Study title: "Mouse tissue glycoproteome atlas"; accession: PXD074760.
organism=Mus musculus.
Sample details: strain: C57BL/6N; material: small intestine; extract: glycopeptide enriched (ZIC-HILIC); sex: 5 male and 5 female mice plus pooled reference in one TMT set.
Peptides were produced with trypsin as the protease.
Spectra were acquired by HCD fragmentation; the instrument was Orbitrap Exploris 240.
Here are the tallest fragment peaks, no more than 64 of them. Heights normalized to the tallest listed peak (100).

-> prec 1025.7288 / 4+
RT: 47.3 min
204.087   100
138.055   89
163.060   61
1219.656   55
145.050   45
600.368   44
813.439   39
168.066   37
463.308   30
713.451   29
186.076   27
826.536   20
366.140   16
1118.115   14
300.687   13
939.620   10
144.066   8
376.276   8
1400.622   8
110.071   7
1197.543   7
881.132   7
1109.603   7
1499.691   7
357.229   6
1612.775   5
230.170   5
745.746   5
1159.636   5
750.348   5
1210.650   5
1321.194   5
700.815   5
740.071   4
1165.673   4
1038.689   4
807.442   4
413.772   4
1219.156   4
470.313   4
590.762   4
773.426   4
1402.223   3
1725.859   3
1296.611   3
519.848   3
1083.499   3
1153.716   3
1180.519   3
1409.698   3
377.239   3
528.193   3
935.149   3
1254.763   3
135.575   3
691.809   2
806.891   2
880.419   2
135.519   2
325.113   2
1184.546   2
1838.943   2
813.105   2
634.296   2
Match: [TMT6plex]-FTC[Carbamidomethyl]NQTTDVIIIHSK[TMT6plex] with an N-glycan of about 1865 Da, composition not settled
Assignment confidence: 90%
Competing matches: none in contention
Annotation: ox HexNAc at 204.09, ox HexNAc fragment at 138.06, Y1^2+ at 1219.66, y3 at 600.37, Y1^3+ at 813.44, ox HexNAc-2H2O at 168.07, y2 at 463.31, y4 at 713.45, ox HexNAc-H2O at 186.08, y5 at 826.54, ox HexHexNAc at 366.14, Y0^2+ at 1118.12, y3^2+ at 300.69, y6 at 939.62, ox HexNAc fragment at 144.07, y1 at 376.28, imm(H) at 110.07, b8 at 1197.54, Y2^3+ at 881.13, y4^2+ at 357.23, cleaved tag at 230.17, Y0^3+ at 745.75, Y2^2+ at 1321.19, y7 at 1038.69, y5^2+ at 413.77, y6^2+ at 470.31, Y3^2+ at 1402.22, b9 at 1296.61, y7^2+ at 519.85, y8 at 1153.72, b8-17 at 1180.52, b10 at 1409.70, b1 at 377.24, ox Hex2HexNAc at 528.19, Y3^3+ at 935.15, y9 at 1254.76, b5 at 880.42